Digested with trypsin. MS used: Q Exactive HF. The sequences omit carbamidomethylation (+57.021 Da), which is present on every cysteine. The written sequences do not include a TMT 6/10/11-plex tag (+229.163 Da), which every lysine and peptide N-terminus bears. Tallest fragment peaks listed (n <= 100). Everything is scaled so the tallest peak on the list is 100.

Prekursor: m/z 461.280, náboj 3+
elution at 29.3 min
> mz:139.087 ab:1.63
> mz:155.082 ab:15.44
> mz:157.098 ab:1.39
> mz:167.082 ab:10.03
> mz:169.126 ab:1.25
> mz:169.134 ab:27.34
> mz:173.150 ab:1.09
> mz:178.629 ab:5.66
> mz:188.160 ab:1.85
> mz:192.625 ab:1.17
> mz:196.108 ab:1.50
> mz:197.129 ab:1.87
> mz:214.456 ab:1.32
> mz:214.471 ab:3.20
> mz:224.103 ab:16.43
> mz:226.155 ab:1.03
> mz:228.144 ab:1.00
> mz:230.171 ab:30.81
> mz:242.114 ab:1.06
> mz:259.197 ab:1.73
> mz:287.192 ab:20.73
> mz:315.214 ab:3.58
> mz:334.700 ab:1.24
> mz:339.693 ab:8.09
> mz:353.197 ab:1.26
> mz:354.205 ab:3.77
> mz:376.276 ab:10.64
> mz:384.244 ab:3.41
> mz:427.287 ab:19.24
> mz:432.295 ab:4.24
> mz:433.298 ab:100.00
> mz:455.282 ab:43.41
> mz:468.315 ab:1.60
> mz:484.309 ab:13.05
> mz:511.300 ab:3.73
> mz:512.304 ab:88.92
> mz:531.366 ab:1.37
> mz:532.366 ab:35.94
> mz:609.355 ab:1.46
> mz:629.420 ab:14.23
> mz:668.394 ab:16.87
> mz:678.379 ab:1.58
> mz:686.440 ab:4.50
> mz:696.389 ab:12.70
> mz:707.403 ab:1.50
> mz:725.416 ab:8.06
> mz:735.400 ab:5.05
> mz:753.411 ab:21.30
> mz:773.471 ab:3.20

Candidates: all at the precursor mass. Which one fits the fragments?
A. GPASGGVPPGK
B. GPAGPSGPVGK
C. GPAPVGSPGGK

B - GPAGPSGPVGK. Match counts for b and y ions: 5 for A, 14 for B and 5 for C.

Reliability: almost certain, 99%
Interpreted peaks: int. GP = 155.082, int. VG = 157.098, int. PV-CO = 169.134, int. PV = 197.129, int. GPS-H2O = 224.103, tag ion = 230.171, int. GPS = 242.114, a1 = 259.197, b1 = 287.192, y4^2+ = 315.214, y1 = 376.276, b2 = 384.244, a3 = 427.287, y2 = 433.298, b3 = 455.282, a4 = 484.309, b4 = 512.304, y3 = 532.366, b5 = 609.355, y4 = 629.420, a6 = 668.394, b6-H2O = 678.379, y5 = 686.440, b6 = 696.389, a7 = 725.416, b7-H2O = 735.400, b7 = 753.411, y6 = 773.471